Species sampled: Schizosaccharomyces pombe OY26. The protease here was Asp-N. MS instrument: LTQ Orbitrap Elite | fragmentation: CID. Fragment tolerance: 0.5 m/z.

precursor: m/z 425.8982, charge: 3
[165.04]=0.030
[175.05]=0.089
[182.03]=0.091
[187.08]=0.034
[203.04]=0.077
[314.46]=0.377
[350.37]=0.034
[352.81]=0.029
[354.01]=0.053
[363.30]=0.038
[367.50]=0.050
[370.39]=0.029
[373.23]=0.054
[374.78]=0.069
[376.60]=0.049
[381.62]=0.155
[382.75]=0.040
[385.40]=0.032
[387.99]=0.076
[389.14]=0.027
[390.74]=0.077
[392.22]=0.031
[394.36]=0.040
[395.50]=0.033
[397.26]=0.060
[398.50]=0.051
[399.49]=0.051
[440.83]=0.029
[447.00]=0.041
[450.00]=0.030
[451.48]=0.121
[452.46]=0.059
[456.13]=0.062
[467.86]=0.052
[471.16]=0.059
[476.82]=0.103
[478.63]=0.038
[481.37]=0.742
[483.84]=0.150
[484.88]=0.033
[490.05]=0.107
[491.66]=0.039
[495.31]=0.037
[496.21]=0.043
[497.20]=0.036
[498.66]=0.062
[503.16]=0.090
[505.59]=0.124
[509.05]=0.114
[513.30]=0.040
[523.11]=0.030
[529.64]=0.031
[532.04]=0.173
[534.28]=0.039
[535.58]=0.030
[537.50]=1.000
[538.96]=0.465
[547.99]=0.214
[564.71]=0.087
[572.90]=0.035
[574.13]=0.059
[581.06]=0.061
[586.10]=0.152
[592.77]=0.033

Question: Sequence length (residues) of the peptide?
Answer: 12 amino acid residues.

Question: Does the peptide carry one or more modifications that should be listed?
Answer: No, none.

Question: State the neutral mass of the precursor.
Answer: Computed: 1274.673 Da. Method: (m/z − 1.00728) × 3.

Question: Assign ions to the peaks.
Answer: 175.05 a2, 182.03 y1, 203.04 b2, 373.23 b4, 509.05 y9^2+, 534.28 y4, 537.50 y10^2+, 538.96 b11-H2O^2+, 547.99 b11^2+, 586.10 b6

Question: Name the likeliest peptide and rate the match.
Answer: DSGLRGGVRPVY, 99%

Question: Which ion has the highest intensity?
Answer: At m/z 537.50: y10^2+, corresponding to the last 10 residues (GLRGGVRPVY), charge 2+.

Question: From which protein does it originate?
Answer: Succinate--CoA ligase [ADP-forming] subunit beta, mitochondrial (SPCC1620.08, O94415), residues 82 to 93.

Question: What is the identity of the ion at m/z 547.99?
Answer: m/z 547.99 is identified as b11^2+, representing the first 11 residues (DSGLRGGVRPV), charge 2+.